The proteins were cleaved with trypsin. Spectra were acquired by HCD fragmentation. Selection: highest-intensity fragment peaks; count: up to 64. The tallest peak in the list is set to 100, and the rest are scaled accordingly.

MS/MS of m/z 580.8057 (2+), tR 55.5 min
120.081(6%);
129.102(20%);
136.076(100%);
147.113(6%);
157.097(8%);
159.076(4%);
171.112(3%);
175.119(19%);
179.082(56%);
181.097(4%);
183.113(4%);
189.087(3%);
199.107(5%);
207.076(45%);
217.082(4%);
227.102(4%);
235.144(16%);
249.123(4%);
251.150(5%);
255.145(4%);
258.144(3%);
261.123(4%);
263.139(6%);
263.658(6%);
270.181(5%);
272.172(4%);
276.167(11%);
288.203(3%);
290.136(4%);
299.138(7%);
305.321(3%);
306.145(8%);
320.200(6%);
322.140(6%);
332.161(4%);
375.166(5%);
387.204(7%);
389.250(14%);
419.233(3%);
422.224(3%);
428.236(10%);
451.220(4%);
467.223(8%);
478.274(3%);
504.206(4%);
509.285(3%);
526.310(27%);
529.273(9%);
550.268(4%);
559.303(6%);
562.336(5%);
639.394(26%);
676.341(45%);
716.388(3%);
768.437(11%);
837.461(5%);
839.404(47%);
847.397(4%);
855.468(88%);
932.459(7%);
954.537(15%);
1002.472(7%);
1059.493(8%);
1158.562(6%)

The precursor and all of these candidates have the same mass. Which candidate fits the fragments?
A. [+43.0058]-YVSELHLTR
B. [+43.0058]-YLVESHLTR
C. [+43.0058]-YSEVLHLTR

A fits best. Matched fragment ions of the b and y series: 13 for A, 8 for B and 9 for C.

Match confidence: confident, 99%
Peak assignments: immonium Y at 136.076, y(7) at 855.468, a(1) at 179.082, b(1) at 207.076, y(4) at 526.310, y(5) at 639.394, y(1) at 175.119, y(8) at 954.537, y(3) at 389.250, y(6) at 768.437, y(2) at 276.167, y(7)(2+) at 428.236, b(2) at 306.145, internal SELH at 467.223, y(4)(2+) at 263.658, y(5)(2+) at 320.200, b(3)-H2O at 375.166, internal LH at 251.150, y(7)-H2O at 837.461, internal SE at 217.082, y(4)-NH3(2+) at 255.145, b(4)-H2O at 504.206, y(4)-NH3 at 509.285, y(7)-H2O(2+) at 419.233, internal SE-CO at 189.087